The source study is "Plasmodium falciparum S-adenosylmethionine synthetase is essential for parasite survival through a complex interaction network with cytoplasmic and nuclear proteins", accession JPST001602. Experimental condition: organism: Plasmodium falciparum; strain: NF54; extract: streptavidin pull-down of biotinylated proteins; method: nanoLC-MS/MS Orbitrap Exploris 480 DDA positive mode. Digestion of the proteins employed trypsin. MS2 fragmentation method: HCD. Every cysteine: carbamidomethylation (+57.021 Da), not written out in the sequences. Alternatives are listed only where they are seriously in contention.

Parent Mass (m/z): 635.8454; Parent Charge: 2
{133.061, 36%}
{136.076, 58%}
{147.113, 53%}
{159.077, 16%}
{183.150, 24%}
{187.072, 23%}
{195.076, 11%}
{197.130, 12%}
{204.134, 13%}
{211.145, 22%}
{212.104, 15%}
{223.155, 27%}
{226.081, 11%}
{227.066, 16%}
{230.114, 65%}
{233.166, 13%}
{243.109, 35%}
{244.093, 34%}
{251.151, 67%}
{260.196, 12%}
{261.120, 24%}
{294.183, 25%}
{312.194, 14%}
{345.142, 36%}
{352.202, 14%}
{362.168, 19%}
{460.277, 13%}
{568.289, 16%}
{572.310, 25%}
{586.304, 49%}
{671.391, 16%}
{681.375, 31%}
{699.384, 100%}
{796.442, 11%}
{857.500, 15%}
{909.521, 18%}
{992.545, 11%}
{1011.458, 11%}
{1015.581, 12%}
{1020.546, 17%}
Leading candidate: LHTYALPITQN (prob. 0.99)
PTMs: none
Elemental formula: C58H91N15O17
Theoretical neutral mass: 1269.6717 Da
Error: +3.5 ppm
Bonds covered: 8 of 10
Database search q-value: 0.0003
Measured neutral mass: 1269.676 Da
Order not shown by the fragments: L1-H2, Y4-A5
Ions assigned:
133.061,y1
261.120,y2
362.168,y3
572.310,y5
1020.546,y9
251.151,b2
352.202,b3
586.304,b5
699.384,b6
796.442,b7
909.521,b8
243.109,y2-H2O
244.093,y2-NH3
345.142,y3-NH3
568.289,b5-H2O
681.375,b6-H2O
223.155,a2
671.391,a6
183.150,int. LP-CO
211.145,int. LP
212.104,int. TQ-H2O
230.114,int. TQ
294.183,int. PIT-H2O
312.194,int. PIT
136.076,imm Y